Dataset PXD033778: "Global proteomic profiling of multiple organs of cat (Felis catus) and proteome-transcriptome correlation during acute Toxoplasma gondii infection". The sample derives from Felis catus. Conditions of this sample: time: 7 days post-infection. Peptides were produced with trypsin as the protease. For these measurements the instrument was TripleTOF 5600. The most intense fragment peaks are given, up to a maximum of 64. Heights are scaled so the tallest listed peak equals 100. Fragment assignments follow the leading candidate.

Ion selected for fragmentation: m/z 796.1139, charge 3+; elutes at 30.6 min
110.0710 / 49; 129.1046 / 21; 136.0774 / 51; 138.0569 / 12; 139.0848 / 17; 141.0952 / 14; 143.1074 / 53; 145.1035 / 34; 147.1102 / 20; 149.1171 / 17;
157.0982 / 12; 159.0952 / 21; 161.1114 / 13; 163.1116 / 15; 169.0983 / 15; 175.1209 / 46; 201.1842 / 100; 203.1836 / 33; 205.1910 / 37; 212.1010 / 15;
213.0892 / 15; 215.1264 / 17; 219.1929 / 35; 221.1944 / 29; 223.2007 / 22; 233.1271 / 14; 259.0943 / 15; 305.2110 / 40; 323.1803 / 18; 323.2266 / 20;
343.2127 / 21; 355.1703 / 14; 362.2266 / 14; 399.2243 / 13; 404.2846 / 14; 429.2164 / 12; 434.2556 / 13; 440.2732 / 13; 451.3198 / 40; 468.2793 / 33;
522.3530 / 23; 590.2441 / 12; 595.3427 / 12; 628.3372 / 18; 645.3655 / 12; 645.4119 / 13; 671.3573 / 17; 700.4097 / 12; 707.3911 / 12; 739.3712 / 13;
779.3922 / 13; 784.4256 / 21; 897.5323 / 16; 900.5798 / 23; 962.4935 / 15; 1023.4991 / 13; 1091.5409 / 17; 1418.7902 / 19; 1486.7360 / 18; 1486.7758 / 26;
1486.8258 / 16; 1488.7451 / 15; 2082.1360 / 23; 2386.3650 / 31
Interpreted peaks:
y1: 175.12
y3: 343.21
y6: 671.36
y7: 784.43
y8: 897.53
y13: 1486.74
b1: 468.28
b2: 900.58
b5^2: 645.37
b6: 1418.79
a1: 440.27
Y immonium: 136.08
Peptide matches:
- (itraq8)-YK(itraq8)PYEEALLQAEAPR (confidence 99%)
Cleavages seen: 9 of 14
Source protein: RRM domain-containing protein (SART3, A0ABI8A6E9)
Protein's organism: Felis catus
Observed mass: 2385.320 Da